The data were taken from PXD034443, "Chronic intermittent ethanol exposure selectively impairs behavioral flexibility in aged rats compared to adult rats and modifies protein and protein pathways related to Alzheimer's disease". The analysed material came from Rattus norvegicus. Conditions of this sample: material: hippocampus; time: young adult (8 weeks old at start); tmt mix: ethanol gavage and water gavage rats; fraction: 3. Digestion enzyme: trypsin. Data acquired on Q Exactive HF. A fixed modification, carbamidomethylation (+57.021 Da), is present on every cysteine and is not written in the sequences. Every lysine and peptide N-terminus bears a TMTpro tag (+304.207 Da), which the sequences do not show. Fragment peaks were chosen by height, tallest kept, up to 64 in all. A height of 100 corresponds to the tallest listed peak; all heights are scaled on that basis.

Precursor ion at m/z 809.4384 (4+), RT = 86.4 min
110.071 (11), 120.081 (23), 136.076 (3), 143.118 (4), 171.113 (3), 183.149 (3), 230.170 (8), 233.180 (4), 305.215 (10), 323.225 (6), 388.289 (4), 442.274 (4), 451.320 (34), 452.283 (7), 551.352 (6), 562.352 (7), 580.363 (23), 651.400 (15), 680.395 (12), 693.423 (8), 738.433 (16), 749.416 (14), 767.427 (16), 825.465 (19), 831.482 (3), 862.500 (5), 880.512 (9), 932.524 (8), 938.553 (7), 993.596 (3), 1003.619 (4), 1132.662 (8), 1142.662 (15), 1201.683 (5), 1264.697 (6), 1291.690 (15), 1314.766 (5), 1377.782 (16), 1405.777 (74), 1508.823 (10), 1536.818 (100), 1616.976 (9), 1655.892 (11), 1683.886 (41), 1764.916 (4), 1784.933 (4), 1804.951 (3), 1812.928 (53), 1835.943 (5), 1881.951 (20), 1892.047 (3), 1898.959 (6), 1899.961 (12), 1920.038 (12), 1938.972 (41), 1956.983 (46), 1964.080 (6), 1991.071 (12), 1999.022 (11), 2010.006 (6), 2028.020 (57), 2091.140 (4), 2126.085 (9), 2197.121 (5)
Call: HKEECLMFESGAVAVLSSAEK [firm]
Modifications: only the fixed ones; Share of listed intensity explained: 74%; Order taken from the database: K2-E3, C5-L6, V13-V15
Peak annotations: 1536.818 is b7 | 1405.777 is b6 | 2028.020 is b12 | 1812.928 is b9 | 1956.983 is b11 | 1938.972 is b11-H2O | 1683.886 is b8 | 451.320 is y1 | 580.363 is y2 | 120.081 is immonium F | 1881.951 is b10-H2O | 825.465 is y5 | 767.427 is y13-H2O 2+ | 738.433 is y4 | 1377.782 is a6 | 651.400 is y3 | 1899.961 is b10 | 110.071 is immonium H | 1655.892 is a8 | 305.215 is intact tag | 1508.823 is a7 | 1132.662 is b4 | 938.553 is y6 | 562.352 is y2-H2O | 2010.006 is b12-H2O | 143.118 is int. AV-CO | 442.274 is b1 | 1784.933 is a9 | 1003.619 is b3 | 171.113 is int. AV